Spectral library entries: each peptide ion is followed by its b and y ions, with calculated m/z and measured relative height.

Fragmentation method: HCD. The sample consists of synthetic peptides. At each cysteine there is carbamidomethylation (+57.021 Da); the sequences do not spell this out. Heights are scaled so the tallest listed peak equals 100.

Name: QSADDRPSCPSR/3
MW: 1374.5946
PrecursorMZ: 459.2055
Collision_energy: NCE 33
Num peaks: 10
175.119 18 y1
352.163 10 y6²⁺
359.204 33 y3
430.214 42 y7²⁺
487.727 100 y8²⁺
545.241 70 y9²⁺
580.759 70 y10²⁺
606.266 8 y5
624.275 35 y11²⁺
703.319 23 y6

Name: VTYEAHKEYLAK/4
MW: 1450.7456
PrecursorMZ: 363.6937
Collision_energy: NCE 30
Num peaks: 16
147.113 100 y1
201.123 24 b2
218.150 87 y2
331.234 20 y3
412.208 2 b10³⁺
417.884 6 y10³⁺
444.751 96 y7²⁺
480.269 61 y8²⁺
494.297 26 y4
544.790 69 y9²⁺
617.809 5 b10²⁺
623.340 49 y5
626.322 59 y10²⁺
751.435 65 y6
888.494 15 y7
959.531 12 y8

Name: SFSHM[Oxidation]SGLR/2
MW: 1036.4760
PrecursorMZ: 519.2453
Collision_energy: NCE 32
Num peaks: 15
175.119 25 y1
235.108 49 b2
288.203 3 y2
322.140 8 b3
345.224 15 y3
358.679 71 y6²⁺
402.195 100 y7²⁺
432.257 52 y4
459.199 15 b4
475.729 25 y8²⁺
579.292 59 y5
606.234 7 b5
716.351 28 y6
803.383 69 y7
863.372 3 b8

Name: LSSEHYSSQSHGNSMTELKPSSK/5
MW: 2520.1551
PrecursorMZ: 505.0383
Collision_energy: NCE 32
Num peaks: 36
147.113 14 y1
201.123 10 b2
209.618 4 y4²⁺
234.145 18 y2
273.666 3 y5²⁺
277.632 1 b5²⁺
321.177 10 y3
330.208 12 y6²⁺
394.729 2 y7²⁺
418.230 100 y4
445.253 8 y8²⁺
472.570 5 y13³⁺
501.215 1 b14³⁺
501.580 2 y14³⁺
544.267 1 y15³⁺
546.325 24 y5
573.277 2 y16³⁺
602.288 8 y17³⁺
611.311 3 y11²⁺
639.822 12 y12²⁺
656.642 7 y18³⁺
659.409 21 y6
702.329 11 y19³⁺
707.803 4 b13²⁺
708.351 6 y13²⁺
734.336 2 b20³⁺
745.343 2 y20³⁺
788.451 15 y7
815.896 2 y15²⁺
816.839 1 b15²⁺
859.412 3 y16²⁺
889.499 16 y8
902.928 4 y17²⁺
931.884 6 b17²⁺
984.460 2 y18²⁺
1020.539 1 y9